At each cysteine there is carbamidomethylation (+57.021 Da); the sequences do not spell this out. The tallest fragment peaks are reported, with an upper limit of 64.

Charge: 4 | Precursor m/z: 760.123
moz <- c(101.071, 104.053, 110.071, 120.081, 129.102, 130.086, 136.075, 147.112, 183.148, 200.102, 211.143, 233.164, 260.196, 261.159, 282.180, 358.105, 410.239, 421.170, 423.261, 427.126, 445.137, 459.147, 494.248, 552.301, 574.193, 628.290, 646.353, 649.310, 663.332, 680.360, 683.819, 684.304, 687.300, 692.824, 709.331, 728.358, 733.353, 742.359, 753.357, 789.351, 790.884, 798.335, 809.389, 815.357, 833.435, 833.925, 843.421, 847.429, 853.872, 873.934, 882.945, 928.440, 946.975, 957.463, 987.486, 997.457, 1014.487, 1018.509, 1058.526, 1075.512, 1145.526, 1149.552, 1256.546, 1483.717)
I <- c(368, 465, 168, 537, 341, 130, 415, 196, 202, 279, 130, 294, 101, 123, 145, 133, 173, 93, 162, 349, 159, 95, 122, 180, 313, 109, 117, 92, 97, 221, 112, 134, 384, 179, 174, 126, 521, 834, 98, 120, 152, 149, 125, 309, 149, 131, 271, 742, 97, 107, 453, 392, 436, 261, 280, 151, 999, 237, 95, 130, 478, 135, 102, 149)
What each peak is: {"y1": 147.112, "y2": 260.196, "y3": 423.261, "y4": 552.301, "y5": 680.360, "y6": 843.421, "y7": 957.463, "y8": 1014.487, "y9": 1145.526, "b2": 261.159, "b11²⁺": 649.310, "b12²⁺": 692.824, "b13": 1483.717, "b13²⁺": 742.359, "b14²⁺": 790.884, "b15²⁺": 847.429, "b16²⁺": 882.945, "b17²⁺": 946.975, "y1-H2O": 129.102, "y1-NH3": 130.086, "y5-NH3": 663.332, "y8-NH3": 997.457, "y10-NH3": 1256.546, "y10-H2O²⁺": 628.290, "b12-H2O²⁺": 683.819, "b13-H2O²⁺": 733.353, "b16-H2O²⁺": 873.934, "a2": 233.164, "PI-CO internal": 183.148, "AQ internal": 200.102, "PI internal": 211.143, "PIA internal": 282.180, "PIAQ internal": 410.239, "YQE internal": 421.170, "Q immonium": 101.071, "M immonium": 104.053, "H immonium": 110.071, "F immonium": 120.081, "Y immonium": 136.075}
Suggested sequence: FLKGQDEDQVHSVPIAQMGNYQEYLK (almost certain, 99%)
Monoisotopic mass: 3036.4651 Da | Matched intensity: 71% | Bond coverage: 16 of 25 | Precursor neutral mass: 3036.463 Da | Residues whose order the peaks leave open: F1-L2, K3-H11

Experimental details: The sample comes from Homo sapiens. Sample details: extract: whole proteome; method: triplex SILAC (light/medium/heavy), basic reversed-phase fractionation, Q Exactive; silac mix: light lenalidomide 1 uM, medium lenalidomide 10 uM, heavy DMSO; fraction: 15. The digest was prepared with trypsin. Method used for fragmentation: HCD.